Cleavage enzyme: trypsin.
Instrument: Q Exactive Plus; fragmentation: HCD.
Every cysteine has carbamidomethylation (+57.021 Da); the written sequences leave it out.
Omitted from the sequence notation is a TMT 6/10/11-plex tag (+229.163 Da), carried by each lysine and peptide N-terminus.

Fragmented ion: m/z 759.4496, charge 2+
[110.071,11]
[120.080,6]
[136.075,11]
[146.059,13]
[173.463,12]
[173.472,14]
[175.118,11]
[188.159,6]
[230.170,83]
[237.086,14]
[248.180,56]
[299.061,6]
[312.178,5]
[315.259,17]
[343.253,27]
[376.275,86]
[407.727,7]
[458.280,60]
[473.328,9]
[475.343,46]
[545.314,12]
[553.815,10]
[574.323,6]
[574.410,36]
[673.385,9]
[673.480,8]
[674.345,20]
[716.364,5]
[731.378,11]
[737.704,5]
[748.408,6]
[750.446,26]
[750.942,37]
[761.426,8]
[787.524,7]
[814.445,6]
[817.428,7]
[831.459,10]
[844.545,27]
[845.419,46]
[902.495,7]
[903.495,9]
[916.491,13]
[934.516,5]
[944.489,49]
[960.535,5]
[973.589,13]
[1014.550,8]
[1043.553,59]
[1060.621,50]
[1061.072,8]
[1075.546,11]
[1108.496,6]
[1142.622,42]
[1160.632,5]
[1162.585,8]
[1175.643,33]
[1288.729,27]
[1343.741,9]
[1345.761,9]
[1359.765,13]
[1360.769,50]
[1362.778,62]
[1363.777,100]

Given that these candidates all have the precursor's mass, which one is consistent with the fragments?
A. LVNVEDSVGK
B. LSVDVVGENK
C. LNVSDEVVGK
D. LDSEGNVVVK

(D)
Count the b and y ions that match: 4 for A, 4 for B, 4 for C and 17 for D.

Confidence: 0.99
Interpreted peaks: 230.170 (cleaved tag), 315.259 (a1), 343.253 (b1), 376.275 (y1), 458.280 (b2), 475.343 (y2), 545.314 (b3), 574.410 (y3), 673.480 (y4), 731.378 (b5), 750.446 (prec-H2O++), 750.942 (prec-NH3++), 787.524 (y5), 817.428 (a6), 844.545 (y6), 845.419 (b6), 916.491 (a7), 944.489 (b7), 973.589 (y7), 1043.553 (b8), 1060.621 (y8), 1142.622 (b9), 1175.643 (y9)